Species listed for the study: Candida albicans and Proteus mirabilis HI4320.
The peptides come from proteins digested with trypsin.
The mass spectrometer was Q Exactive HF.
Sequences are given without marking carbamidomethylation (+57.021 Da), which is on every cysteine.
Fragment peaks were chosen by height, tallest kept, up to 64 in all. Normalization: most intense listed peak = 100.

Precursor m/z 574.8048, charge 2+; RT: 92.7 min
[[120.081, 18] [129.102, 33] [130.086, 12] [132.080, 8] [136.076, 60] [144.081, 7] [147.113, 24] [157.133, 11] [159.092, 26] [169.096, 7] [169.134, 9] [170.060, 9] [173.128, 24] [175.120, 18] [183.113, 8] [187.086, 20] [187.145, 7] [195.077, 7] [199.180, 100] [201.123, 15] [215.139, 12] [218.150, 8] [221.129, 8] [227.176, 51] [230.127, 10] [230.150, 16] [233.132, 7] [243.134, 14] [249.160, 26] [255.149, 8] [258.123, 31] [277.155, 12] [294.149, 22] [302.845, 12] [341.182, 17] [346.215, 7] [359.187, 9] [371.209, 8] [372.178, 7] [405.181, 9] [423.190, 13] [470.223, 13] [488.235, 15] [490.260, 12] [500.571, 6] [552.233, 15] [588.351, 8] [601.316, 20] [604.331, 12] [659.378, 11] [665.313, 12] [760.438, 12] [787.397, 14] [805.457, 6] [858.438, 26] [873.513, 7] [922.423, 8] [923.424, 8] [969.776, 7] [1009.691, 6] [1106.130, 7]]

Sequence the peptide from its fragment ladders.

The uncharged mass of the precursor at m/z 574.8048 (2+) is 1147.595 Da.

Here is the y series, read from the C-terminus and starting from water plus a proton (19.018):
y1 147.113: +128.095 = K
y2 294.149: +147.036 = M(+15.99)
y3 423.190: +129.041 = E
y4 552.233: +129.043 = E
y5 665.313: +113.080 = L/I
y7 922.423: +257.110 = tentatively A + W, or E + Q, order unknown
Whole peptide (MH+) minus the last y ion: 226.18 = tentatively L/I + L/I

These singly charged ions give only part of the sequence: (226.18 Da)(257.110 Da)LEEM[+15.9949]K. Any L could be I.

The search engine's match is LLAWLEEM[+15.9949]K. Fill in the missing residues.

LL accounts for the 226.18 gap (calc. 226.168).
AW accounts for the 257.110 gap (calc. 257.116).
Peptide mass: 1147.595 Da (calculated).

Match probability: 99%
Marked peaks:
129.102  y1-18
130.086  y1-17
147.113  y1
159.092  immonium W
199.180  a2
227.176  b2
230.150  y2-64
294.149  y2
371.209  int. LAW
372.178  int. LEE
405.181  y3-18
423.190  y3
488.235  y4-64
552.233  y4
601.316  y5-64
665.313  y5
787.397  y6-64
858.438  y7-64
922.423  y7
923.424  y7 iso1